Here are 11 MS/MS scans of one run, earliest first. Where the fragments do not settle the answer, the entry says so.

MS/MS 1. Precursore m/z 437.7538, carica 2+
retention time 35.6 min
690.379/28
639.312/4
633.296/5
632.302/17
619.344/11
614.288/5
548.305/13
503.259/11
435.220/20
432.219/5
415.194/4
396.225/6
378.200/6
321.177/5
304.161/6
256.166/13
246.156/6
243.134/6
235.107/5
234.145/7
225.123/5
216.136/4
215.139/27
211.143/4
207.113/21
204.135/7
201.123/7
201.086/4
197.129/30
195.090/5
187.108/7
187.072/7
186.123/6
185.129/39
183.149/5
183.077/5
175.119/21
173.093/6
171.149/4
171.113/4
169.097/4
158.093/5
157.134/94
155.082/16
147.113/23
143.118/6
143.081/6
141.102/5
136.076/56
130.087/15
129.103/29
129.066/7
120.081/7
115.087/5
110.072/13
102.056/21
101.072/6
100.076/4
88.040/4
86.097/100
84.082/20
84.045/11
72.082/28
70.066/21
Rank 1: AIAALGGSSK
P(correct): 99%
Competing matches: nothing close
Modified residues: none | Chemical formula: C37H67N11O13 | Calculated mass: 873.4920 Da
Identified fragments: 86.097 [L/I immonium] | 157.134 [a2] | 185.129 [b2] | 129.103 [y1-H2O] | 690.379 [y8] | 147.113 [y1] | 84.082 [K-NH3 immonium] | 435.220 [y5] | 130.087 [y1-NH3] | 548.305 [y6] | 256.166 [b3] | 619.344 [y7] | 234.145 [y2] | 143.118 [int(LG-CO)] | 378.200 [y4] | 143.081 [int(AA)] | 115.087 [int(AA-CO)] | 321.177 [y3] | 171.113 [int(LG)] | 216.136 [y2-H2O]

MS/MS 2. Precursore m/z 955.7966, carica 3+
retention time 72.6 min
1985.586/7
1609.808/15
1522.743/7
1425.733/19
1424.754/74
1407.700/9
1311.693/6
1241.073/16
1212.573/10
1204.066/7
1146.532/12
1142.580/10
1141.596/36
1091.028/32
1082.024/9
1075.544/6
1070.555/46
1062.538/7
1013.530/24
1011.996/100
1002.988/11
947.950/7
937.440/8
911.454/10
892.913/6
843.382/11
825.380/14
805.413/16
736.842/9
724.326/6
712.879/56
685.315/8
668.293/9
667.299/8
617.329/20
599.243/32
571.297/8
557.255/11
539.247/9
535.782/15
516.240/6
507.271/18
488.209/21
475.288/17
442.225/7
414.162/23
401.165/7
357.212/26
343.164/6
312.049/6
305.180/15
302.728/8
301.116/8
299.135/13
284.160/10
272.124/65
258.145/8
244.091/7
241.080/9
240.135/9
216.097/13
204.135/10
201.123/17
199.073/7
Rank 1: VGDIGDQGTP[Oxidation]GQDGQP[Oxidation]GLAGPP[Oxidation]GRDGLTGK
P(correct): 70%
Competing matches: something unlisted, 30%
Identified fragments: 1011.996 [y21 2+] | 1424.754 [y15] | 272.124 [b3] | 712.879 [y15 2+] | 1070.555 [y11] | 1141.596 [y12] | 1091.028 [y23 2+] | 599.243 [int(P[Oxidation]GQDGQ)] | 1013.530 [y10] | 414.162 [int(P[Oxidation]GQD)] | 507.271 [y10 2+] | 201.123 [y4-NH3 2+] | 475.288 [y5] | 1241.073 [y26 2+] | 805.413 [y17 2+] | 535.782 [y11 2+] | 1609.808 [y17] | 305.180 [y3] | 825.380 [b9-H2O] | 299.135 [int(P[Oxidation]GQ)] | 216.097 [int(DQ-CO)] | 1146.532 [y24-NH3 2+] | 843.382 [b9] | 1002.988 [y21-H2O 2+] | 557.255 [b6] | 1212.573 [y25 2+] | 204.135 [y2] | 284.160 [int(P[Oxidation]GL)] | 668.293 [b7-NH3] | 1082.024 [y23-H2O 2+] | 539.247 [b6-H2O] | 1407.700 [y15-NH3] | 685.315 [b7] | 571.297 [y12 2+] | 667.299 [b7-H2O] | 301.116 [int(GDQ)] | 442.225 [b5] | 1204.066 [y25-NH3 2+] | 244.091 [int(DQ)] | 401.165 [int(DIGD)] | 724.326 [b8-H2O] | 1311.693 [y14]

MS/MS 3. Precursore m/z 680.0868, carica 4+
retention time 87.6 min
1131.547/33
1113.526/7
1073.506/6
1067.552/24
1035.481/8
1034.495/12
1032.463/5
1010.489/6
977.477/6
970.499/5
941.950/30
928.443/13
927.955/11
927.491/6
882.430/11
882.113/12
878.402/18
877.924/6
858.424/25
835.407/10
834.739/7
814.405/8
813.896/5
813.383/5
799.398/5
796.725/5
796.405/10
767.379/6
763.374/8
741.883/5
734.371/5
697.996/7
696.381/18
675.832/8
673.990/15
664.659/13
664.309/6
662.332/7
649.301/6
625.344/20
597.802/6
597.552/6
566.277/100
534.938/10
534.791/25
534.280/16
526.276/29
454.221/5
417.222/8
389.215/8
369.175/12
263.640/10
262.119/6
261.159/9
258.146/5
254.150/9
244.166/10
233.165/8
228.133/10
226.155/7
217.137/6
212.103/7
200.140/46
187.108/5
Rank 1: AAADADRLAEEVRQEQEHAVHVDR picked at isotope +2
P(correct): 90%
Competing matches: AAADADRLAEEVRQ[Deamidated]EQEHAVHVDR picked at isotope +1, 5%
The 1 Da shift has two readings: isotope or deamidation.
Modified residues: none | Chemical formula: C111H179N39O41 | Calculated mass: 2714.3121 Da
Identified fragments for the first candidate: 941.950 [b17 2+] | 526.276 [y4] | 858.424 [y22 3+] | 625.344 [y5] | 696.381 [y6] | 673.990 [b18 3+] | 882.113 [y23 3+] | 263.640 [y4 2+] | 534.938 [y13 3+] | 796.405 [y20 3+] | 417.222 [y7 2+] | 389.215 [y3] | 675.832 [b13-H2O 2+] | 834.739 [y21 3+] | 1113.526 [b11] | 1073.506 [y9-NH3] | 597.802 [b12-H2O 2+] | 1010.489 [b18 2+] | 767.379 [b8-NH3] | 813.383 [b15 2+] | 734.371 [y18 3+]

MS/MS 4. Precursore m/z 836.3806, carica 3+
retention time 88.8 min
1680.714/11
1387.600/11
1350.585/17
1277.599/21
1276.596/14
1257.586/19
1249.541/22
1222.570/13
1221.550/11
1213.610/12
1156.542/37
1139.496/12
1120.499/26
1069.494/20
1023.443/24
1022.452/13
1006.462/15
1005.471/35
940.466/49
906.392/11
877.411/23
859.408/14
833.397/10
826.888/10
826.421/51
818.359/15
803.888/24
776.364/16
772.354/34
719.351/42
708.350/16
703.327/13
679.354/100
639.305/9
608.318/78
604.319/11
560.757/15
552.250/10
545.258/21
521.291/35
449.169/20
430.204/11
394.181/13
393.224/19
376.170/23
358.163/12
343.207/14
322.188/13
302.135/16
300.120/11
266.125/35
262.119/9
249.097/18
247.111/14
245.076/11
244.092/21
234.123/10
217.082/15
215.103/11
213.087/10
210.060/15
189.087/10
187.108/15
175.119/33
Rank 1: VSRFNDGTQDETSENFASGAAFR picked at isotope +1
P(correct): 99%
Competing matches: nothing close
Modified residues: none | Chemical formula: C105H156N32O40 | Calculated mass: 2505.1157 Da
Identified fragments: 679.354 [y7] | 608.318 [y6] | 826.421 [y8] | 940.466 [y9] | 719.351 [b6] | 1156.542 [y11] | 521.291 [y5] | 1005.471 [b9] | 175.119 [y1] | 1120.499 [b10] | 877.411 [b8] | 1249.541 [b11] | 244.092 [int(QD)] | 1069.494 [y10] | 393.224 [y3] | 1257.586 [y12] | 1350.585 [b12] | 776.364 [b7] | 217.082 [int(SE)] | 187.108 [b2] | 560.757 [b10 2+] | 859.408 [b8-H2O] | 343.207 [b3] | 322.188 [y2] | 1139.496 [y11-NH3] | 245.076 [int(DE)] | 430.204 [b8-H2O 2+] | 604.319 [b5] | 1680.714 [b15] | 1221.550 [a11] | 189.087 [int(TS)] | 234.123 [int(FN-CO)] | 552.250 [b10-NH3 2+] | 262.119 [int(FN)]

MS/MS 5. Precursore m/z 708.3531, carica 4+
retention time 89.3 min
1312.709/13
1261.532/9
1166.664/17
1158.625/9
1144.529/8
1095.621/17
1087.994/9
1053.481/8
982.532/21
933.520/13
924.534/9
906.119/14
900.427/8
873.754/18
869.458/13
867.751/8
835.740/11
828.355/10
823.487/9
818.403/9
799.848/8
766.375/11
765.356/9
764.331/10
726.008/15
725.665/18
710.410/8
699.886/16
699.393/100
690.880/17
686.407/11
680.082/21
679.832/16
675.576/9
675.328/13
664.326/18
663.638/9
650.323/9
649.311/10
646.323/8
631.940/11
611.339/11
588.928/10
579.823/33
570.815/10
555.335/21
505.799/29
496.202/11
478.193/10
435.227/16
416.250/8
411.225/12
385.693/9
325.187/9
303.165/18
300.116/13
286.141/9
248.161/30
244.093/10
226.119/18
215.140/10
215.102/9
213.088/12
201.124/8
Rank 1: IPDEEANRNTAYHEAGHTLVSLYTK picked at isotope +1
P(correct): 90%
Competing matches: nothing close
Modified residues: none | Chemical formula: C123H189N35O42 | Calculated mass: 2828.3729 Da
Identified fragments: 248.161 [y2] | 680.082 [y24 4+ isotope] | 873.754 [y23 3+] | 679.832 [y24 4+] | 411.225 [y3] | 611.339 [y5] | 924.534 [y8] | 823.487 [y7] | 710.410 [y6] | 1144.529 [b21-H2O 2+]

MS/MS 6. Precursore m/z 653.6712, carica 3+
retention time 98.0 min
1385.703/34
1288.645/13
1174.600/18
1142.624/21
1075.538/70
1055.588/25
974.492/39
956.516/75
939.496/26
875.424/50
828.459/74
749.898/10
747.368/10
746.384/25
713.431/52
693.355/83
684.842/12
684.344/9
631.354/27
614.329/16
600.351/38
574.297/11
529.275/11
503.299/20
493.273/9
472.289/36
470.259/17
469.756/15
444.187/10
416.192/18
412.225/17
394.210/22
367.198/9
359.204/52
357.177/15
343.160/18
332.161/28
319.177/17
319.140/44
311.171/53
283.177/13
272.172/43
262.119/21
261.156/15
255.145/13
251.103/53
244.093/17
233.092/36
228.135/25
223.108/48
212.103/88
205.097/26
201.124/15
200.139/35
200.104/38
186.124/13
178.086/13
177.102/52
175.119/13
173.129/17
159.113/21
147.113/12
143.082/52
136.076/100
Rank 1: AAGFNLPNVTVEDQGK[Carbamidomethyl]NK
P(correct): 75%
Competing matches: something unlisted, 25%
Identified fragments: 693.355 [y12 2+] | 1075.538 [y9] | 311.171 [int(PNV)] | 143.082 [b2] | 875.424 [y7] | 319.140 [int(GFN)] | 974.492 [y8] | 200.104 [b3] | 1385.703 [y12] | 631.354 [y5] | 746.384 [y6] | 503.299 [y4] | 1174.600 [y10] | 614.329 [y5-NH3] | 261.156 [y2] | 1288.645 [y11] | 147.113 [y1] | 684.842 [y12-NH3 2+] | 574.297 [b6] | 749.898 [y13 2+] | 444.187 [b5-NH3] | 684.344 [y12-H2O 2+]

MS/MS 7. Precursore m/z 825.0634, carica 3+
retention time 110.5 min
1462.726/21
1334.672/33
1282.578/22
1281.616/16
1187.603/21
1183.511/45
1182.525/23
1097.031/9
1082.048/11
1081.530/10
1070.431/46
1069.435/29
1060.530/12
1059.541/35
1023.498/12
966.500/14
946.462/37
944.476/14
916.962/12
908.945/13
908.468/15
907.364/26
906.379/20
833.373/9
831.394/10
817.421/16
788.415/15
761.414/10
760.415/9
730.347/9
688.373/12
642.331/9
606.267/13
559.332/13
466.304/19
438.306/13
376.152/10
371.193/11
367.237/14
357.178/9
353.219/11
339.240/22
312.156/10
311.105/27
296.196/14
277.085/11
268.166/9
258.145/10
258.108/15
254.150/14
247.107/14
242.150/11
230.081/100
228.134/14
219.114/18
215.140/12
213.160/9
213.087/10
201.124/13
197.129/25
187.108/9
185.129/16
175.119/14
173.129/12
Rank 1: YM[Oxidation]ETVQELQFQIEEEQRQK picked at isotope +1
P(correct): 99%
Competing matches: nothing close
Modified residues: oxidation on M2 | Chemical formula: C106H166N28O38S | Calculated mass: 2471.1639 Da
Identified fragments: 946.462 [y7] | 1059.541 [y8] | 1334.672 [y10] | 311.105 [b2] | 1462.726 [y11] | 1187.603 [y9] | 817.421 [y6] | 788.415 [y12 2+] | 966.500 [y15 2+] | 247.107 [b2-CH4SO] | 559.332 [y4] | 916.962 [y14 2+] | 688.373 [y5] | 371.193 [int(QEL)] | 376.152 [b3-CH4SO] | 1081.530 [y17 2+] | 258.145 [y2-NH3] | 833.373 [b7-CH4SO] | 357.178 [int(VQE)]

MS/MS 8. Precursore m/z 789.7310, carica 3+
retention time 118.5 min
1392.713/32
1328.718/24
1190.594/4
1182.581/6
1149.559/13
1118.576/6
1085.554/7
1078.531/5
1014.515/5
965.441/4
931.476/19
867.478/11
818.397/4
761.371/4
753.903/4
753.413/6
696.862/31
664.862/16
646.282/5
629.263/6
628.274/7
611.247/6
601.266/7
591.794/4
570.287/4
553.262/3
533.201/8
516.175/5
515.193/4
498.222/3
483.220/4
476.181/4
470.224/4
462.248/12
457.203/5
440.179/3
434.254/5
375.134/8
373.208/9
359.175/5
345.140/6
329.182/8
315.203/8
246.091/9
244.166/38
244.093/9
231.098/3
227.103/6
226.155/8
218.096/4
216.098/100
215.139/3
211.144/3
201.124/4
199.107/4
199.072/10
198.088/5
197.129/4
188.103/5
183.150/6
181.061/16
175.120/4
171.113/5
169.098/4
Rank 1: SQIGTENMIPIGGHPQM[Oxidation]MIAPK picked at isotope +1
P(correct): 45%
Competing matches: SQIGTENMIPIGGHPQMM[Oxidation]IAPK picked at isotope +1, 40%; something unlisted, 15%
The doubt is over which residue is modified.
Identified fragments for the first candidate: 216.098 [b2] | 244.166 [y2] | 1392.713 [y13] | 696.862 [y13 2+] | 1328.718 [y13-CH4SO] | 931.476 [y8] | 664.862 [y13-CH4SO 2+] | 462.248 [int(PIGGH)] | 867.478 [y8-CH4SO] | 199.072 [b2-NH3] | 244.093 [int(EN)] | 246.091 [int(NM)] | 226.155 [y2-H2O] | 315.203 [y3] | 375.134 [int(ENM)] | 329.182 [b3] | 345.140 [int(TEN)] | 183.150 [int(IP-CO)] | 1118.576 [y11-CH4SO] | 1182.581 [y11] | 359.175 [int(NMI)] | 171.113 [int(IG)] | 188.103 [a2] | 198.088 [b2-H2O] | 476.181 [int(TENM)] | 169.098 [int(AP)] | 218.096 [int(NM-CO)] | 591.794 [y11 2+] | 470.224 [b5-NH3] | 211.144 [int(IP)] | 231.098 [int(TE)]

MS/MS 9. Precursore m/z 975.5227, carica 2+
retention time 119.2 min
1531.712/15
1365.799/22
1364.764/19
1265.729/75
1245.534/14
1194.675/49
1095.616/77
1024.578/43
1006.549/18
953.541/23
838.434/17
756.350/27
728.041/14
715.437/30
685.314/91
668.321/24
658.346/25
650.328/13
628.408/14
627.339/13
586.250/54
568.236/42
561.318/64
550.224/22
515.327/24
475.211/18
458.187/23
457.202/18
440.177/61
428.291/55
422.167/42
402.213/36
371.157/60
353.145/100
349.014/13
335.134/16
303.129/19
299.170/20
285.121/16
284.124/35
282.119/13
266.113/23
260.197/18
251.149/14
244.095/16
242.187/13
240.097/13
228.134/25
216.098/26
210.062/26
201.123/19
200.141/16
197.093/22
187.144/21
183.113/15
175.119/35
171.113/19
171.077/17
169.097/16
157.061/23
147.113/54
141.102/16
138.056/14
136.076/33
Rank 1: VN[Ammonia-loss]SSSQVAVAATHSLSPALK
P(correct): 75%
Competing matches: something unlisted, 25%
Identified fragments: 353.145 [b4-H2O] | 685.314 [b7] | 1095.616 [y11] | 1265.729 [y13] | 440.177 [b5-H2O] | 371.157 [b4] | 428.291 [y4] | 586.250 [b6] | 147.113 [y1] | 1194.675 [y12] | 1024.578 [y10] | 568.236 [b6-H2O] | 284.124 [b3] | 715.437 [y7] | 756.350 [b8] | 216.098 [int(SQ)] | 228.134 [int(QV)] | 515.327 [y5] | 266.113 [b3-H2O] | 953.541 [y9] | 458.187 [b5] | 197.093 [b2] | 299.170 [int(QVA)] | 171.113 [int(VA)] | 201.123 [int(SL)] | 303.129 [int(SSQ)] | 260.197 [y2] | 169.097 [a2] | 200.141 [int(QV-CO)] | 285.121 [int(SSQ-H2O)] | 183.113 [int(SL-H2O)] | 628.408 [y6] | 242.187 [y2-H2O]

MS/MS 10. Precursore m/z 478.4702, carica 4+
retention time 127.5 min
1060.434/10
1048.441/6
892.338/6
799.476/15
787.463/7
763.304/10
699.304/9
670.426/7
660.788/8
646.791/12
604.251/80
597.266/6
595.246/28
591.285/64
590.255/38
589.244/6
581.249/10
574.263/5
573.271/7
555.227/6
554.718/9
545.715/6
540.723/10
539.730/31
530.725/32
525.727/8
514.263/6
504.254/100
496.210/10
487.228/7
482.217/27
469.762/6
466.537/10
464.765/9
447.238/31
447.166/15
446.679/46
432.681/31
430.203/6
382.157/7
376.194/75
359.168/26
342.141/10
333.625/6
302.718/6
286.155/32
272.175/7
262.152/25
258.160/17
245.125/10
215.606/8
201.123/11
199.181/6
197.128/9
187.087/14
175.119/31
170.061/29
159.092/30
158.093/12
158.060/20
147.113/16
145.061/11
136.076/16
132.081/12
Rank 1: unidentified

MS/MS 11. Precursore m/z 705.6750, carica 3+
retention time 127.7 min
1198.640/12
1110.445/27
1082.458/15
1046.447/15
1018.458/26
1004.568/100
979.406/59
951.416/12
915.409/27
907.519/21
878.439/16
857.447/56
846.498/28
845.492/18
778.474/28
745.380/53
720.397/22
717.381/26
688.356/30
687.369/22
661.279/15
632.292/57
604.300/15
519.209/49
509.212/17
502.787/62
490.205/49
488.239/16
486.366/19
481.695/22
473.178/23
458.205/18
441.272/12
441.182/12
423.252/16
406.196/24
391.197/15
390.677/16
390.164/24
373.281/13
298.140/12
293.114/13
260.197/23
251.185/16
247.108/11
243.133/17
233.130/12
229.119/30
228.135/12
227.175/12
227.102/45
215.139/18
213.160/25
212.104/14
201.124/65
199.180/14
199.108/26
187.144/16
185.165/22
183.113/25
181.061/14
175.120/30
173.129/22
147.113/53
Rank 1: NM[Oxidation]DRQFNGMPEYELLIK picked at isotope +1
P(correct): 99%
Competing matches: nothing close
Modified residues: oxidation on M2 | Chemical formula: C92H144N24O29S2 | Calculated mass: 2112.9972 Da
Identified fragments: 1004.568 [y8] | 502.787 [y8 2+] | 979.406 [b8] | 632.292 [int(PEYEL)] | 745.380 [int(PEYELL)] | 147.113 [y1] | 490.205 [b8 2+] | 519.209 [int(PEYE)] | 778.474 [y6] | 1110.445 [b9] | 915.409 [b8-CH4SO] | 406.196 [int(YEL)] | 390.164 [int(PEY)] | 260.197 [y2] | 481.695 [b8-NH3 2+] | 907.519 [y7] | 486.366 [y4] | 187.144 [y3 2+] | 661.279 [b5] | 1082.458 [a9] | 1046.447 [b9-CH4SO] | 373.281 [y3] | 951.416 [a8]

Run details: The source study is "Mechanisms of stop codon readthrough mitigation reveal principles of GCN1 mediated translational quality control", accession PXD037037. Species in the dataset: Caenorhabditis elegans and Homo sapiens. The peptides come from proteins digested with trypsin. How were the spectra acquired? On Q Exactive HF, using HCD.